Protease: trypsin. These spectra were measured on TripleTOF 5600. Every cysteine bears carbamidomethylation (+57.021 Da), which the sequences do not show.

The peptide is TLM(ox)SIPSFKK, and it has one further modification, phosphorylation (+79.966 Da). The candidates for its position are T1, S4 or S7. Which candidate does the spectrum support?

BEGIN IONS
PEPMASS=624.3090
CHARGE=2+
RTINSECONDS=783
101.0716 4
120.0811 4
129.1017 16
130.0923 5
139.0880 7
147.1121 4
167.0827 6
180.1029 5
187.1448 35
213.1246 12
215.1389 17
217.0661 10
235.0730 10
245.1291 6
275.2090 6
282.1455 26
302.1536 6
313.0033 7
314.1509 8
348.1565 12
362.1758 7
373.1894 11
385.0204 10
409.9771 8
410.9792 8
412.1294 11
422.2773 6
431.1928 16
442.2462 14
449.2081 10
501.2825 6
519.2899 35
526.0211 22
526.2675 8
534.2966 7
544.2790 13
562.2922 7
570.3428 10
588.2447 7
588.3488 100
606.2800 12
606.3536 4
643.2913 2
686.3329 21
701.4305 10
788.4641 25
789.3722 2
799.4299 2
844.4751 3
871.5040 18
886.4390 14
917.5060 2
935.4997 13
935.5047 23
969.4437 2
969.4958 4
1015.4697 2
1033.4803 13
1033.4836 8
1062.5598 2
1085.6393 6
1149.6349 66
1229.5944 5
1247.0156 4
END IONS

A fit to b4 at 449.2081, b5 at 562.2922 and y5 at 686.3329 is obtained with S7 and not with S4. A fit to b2 at 215.1389, y5 at 686.3329 and y7 at 886.4390 is obtained with S7 and not with T1. The modification is placed on S7, which gives TLM(ox)SIPS(ph)FKK.

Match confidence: firm
Assigned peaks: 120.0811 [imm. F], 129.1017 [y1-H2O], 147.1121 [y1], 187.1448 [a2], 215.1389 [b2], 217.0661 [int M(ox)S-H2O], 235.0730 [int M(ox)S], 275.2090 [y2], 362.1758 [b3], 412.1294 [int PS(ph)F], 422.2773 [y3], 431.1928 [b4-H2O], 449.2081 [b4], 534.2966 [a5], 544.2790 [b5-H2O], 562.2922 [b5], 588.3488 [y5-H3PO4], 686.3329 [y5], 701.4305 [y6-H3PO4], 788.4641 [y7-H3PO4], 886.4390 [y7], 935.4997 [y8-H3PO4], 1015.4697 [y8-H2O], 1033.4803 [y8]